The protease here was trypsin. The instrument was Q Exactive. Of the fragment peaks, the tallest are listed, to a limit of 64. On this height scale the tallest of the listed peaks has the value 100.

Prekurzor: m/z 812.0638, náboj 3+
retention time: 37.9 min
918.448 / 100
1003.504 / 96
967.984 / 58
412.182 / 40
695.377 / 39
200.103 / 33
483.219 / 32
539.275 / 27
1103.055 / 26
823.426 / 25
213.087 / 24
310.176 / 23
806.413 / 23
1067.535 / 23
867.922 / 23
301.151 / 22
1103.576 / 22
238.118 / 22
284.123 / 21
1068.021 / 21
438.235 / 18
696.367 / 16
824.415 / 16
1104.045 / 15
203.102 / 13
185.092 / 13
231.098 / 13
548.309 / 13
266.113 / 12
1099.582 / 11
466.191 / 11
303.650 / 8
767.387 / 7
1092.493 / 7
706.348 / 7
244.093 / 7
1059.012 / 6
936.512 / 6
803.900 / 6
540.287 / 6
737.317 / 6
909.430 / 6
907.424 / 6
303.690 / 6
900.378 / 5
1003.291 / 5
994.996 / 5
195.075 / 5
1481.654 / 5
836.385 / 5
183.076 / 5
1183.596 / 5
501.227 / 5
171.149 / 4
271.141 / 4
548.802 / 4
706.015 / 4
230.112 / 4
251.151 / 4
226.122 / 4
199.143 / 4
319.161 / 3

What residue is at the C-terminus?
Lysine, written K.

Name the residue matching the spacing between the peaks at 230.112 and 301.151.
The step is 71.039; alanine (A) has residue mass 71.037 and matches it.

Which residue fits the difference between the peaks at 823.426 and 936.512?
The match is leucine or isoleucine (L/I): gap 113.086, residue mass 113.084.

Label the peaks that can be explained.
310.176,y2 +YK
438.235,y4 +GA
539.275,y5 +T
695.377,y7 +GV
823.426,y8 +Q
936.512,y9 +I
1099.582,y10 +Y
767.387,y13^2+ +RYD
824.415,y14^2+ +N
867.922,y15^2+ +S
967.984,y17^2+ +IS
1003.504,y18^2+ +A
1067.535,y19^2+ +Q
1103.055,y20^2+ +A
230.112,b2 +QT
301.151,b3 +A
806.413,y8-17
994.996,y18-17^2+
1059.012,y19-17^2+
213.087,b2-17
284.123,b3-17
412.182,b4-17
483.219,b5-17
1481.654,b13-17
200.103,internal-AQ
271.141,internal-AQA

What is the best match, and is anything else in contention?
QTAQAISSNRYDYIQGVTGAYK (high, 90%)

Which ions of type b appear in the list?
b2 and b3.